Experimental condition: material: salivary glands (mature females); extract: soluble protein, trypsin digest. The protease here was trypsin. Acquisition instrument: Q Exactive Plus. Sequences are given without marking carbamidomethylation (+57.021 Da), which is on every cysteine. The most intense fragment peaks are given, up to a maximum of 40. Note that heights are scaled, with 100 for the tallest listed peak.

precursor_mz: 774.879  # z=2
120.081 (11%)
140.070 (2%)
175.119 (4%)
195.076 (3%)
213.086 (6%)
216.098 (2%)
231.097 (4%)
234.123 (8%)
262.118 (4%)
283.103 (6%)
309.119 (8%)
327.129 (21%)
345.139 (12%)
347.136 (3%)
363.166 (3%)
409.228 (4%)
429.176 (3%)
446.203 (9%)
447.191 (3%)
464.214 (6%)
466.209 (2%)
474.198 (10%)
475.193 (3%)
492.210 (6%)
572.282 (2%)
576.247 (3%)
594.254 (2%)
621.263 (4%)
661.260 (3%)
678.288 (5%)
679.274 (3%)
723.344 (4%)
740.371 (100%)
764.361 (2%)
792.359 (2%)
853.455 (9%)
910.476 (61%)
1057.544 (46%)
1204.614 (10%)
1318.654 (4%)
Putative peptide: ETNFFGIPAYSFR
Certainty: confident
Elemental formula: C74H101N17O20
Calculated mass: 1547.7409 Da
Intensity explained: 87%
Cleavages seen: 8 of 12
Order not fixed by the main ion series: E1-T2, P8-A9, Y10-F12
Fragment matches:
120.081 (11%) <immonium F>
140.070 (2%) <unassigned>
175.119 (4%) <y1>
195.076 (3%) <unassigned>
213.086 (6%) <b2-H2O>
216.098 (2%) <TN internal>
231.097 (4%) <b2>
234.123 (8%) <NF-CO internal>
262.118 (4%) <NF internal>
283.103 (6%) <unassigned>
309.119 (8%) <unassigned>
327.129 (21%) <b3-H2O>
345.139 (12%) <b3>
347.136 (3%) <unassigned>
363.166 (3%) <TNF internal>
409.228 (4%) <unassigned>
429.176 (3%) <unassigned>
446.203 (9%) <unassigned>
447.191 (3%) <unassigned>
464.214 (6%) <a4>
466.209 (2%) <NFFG internal>
474.198 (10%) <b4-H2O>
475.193 (3%) <unassigned>
492.210 (6%) <b4>
572.282 (2%) <y4>
576.247 (3%) <unassigned>
594.254 (2%) <unassigned>
621.263 (4%) <b5-H2O>
661.260 (3%) <unassigned>
678.288 (5%) <b6-H2O>
679.274 (3%) <b6-NH3>
723.344 (4%) <y6-NH3>
740.371 (100%) <y6>
764.361 (2%) <unassigned>
792.359 (2%) <b7-NH3>
853.455 (9%) <y7>
910.476 (61%) <y8>
1057.544 (46%) <y9>
1204.614 (10%) <y10>
1318.654 (4%) <y11>